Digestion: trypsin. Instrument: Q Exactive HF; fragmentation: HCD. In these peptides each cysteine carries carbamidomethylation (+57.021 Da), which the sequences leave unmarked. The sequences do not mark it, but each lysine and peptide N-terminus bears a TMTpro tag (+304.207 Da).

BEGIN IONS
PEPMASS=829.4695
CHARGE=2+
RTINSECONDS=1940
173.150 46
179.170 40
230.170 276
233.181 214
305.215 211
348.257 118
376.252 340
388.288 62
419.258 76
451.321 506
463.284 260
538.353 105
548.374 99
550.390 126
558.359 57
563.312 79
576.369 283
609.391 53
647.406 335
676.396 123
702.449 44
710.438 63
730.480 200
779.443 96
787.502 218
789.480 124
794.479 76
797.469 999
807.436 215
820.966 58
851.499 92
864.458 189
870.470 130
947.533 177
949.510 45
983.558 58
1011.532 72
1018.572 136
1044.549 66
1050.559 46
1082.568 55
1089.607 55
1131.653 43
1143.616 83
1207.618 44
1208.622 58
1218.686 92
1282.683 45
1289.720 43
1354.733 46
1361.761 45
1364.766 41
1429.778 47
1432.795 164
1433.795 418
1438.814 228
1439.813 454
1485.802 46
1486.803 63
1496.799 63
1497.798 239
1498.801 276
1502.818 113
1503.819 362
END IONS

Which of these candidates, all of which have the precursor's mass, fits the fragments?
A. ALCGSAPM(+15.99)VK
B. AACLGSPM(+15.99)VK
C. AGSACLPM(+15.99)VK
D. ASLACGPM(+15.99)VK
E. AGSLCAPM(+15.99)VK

D = ASLACGPM(+15.99)VK. Matching b and y ions: 7 for A, 7 for B, 7 for C, 14 for D and 7 for E.

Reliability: 0.99
Fragment ions:
451.321 y1
550.390 y2
794.479 y4
851.499 y5
1011.532 y6
1082.568 y7
1282.683 y9
376.252 b1
463.284 b2
576.369 b3
647.406 b4
807.436 b5
864.458 b6
1207.618 b9
730.480 y4-CH4SO
787.502 y5-CH4SO
947.533 y6-CH4SO
1018.572 y7-CH4SO
1131.653 y8-CH4SO
1218.686 y9-CH4SO
558.359 b3-H2O
1044.549 b8-CH4SO
1143.616 b9-CH4SO
348.257 a1
548.374 a3
779.443 a5
797.469 parent-CH4SO^2
305.215 tag ion
Probably co-isolated: NGSLICTASK, 2+, precursor 829.97. Ions: y2 538.353, b3 563.312, y3 609.391, b4 676.396, y4 710.438, b5 789.480, y5 870.470, b6 949.510, y6 983.558, b7 1050.559, b9 1208.622